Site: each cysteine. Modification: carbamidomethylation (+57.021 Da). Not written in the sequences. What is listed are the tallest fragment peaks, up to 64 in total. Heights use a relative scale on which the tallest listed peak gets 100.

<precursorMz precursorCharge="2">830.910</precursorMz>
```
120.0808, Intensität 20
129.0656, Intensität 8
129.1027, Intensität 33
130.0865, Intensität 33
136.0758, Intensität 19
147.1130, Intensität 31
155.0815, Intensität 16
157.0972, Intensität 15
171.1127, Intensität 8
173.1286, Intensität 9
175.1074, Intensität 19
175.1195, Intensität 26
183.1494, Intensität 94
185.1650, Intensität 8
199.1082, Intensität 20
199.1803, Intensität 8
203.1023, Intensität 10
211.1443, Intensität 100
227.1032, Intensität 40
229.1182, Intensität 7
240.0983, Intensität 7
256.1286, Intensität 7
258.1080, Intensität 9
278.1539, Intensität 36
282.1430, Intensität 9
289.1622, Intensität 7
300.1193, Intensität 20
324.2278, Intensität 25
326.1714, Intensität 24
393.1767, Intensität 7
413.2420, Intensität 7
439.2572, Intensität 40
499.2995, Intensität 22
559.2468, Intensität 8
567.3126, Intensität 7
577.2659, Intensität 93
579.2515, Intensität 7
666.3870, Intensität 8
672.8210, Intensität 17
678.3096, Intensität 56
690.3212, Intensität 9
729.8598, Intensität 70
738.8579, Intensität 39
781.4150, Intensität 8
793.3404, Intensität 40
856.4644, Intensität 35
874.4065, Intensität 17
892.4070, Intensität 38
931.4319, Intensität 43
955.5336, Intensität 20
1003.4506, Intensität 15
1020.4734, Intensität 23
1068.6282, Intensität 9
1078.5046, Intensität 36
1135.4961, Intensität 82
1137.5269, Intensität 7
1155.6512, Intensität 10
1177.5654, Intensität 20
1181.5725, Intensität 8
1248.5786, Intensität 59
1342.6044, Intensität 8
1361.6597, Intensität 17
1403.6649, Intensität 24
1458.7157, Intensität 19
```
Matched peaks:
mz,ion
147.1130,y1
278.1539,y2
393.1767,y3
577.2659,y5
678.3096,y6
793.3404,y7
892.4070,y8
1020.4734,y9
1135.4961,y10
1248.5786,y11
1361.6597,y12
1458.7157,y13
729.8598,y13++
203.1023,b2
413.2420,b4
129.1027,y1-H2O
130.0865,y1-NH3
559.2468,y5-H2O
874.4065,y8-H2O
1003.4506,y9-NH3
672.8210,y12-NH3++
282.1430,b3-H2O
175.1074,a2
171.1127,TP-CO internal
183.1494,PL-CO internal
199.1082,TP internal
211.1443,PL internal
229.1182,LD internal
300.1193,PSD internal
324.2278,PLL internal
439.2572,PLLD internal
567.3126,PLLDQ internal
666.3870,PLLDQV internal
Likeliest peptide: TTPLLDQVDTPSDMK
Match probability: 0.99
PTMs: none | Molecular formula: C70H117N17O27S | Calculated monoisotopic mass: 1659.8026 Da | Explained intensity: 67% | Backbone bonds with an ion: 12 of 14 | Measured neutral mass: 1659.805 Da

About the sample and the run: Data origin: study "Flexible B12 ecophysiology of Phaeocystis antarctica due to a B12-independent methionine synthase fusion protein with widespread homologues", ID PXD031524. The analysed material came from Phaeocystis antarctica. Proteins were proteolysed with trypsin. Instrument = Q Exactive.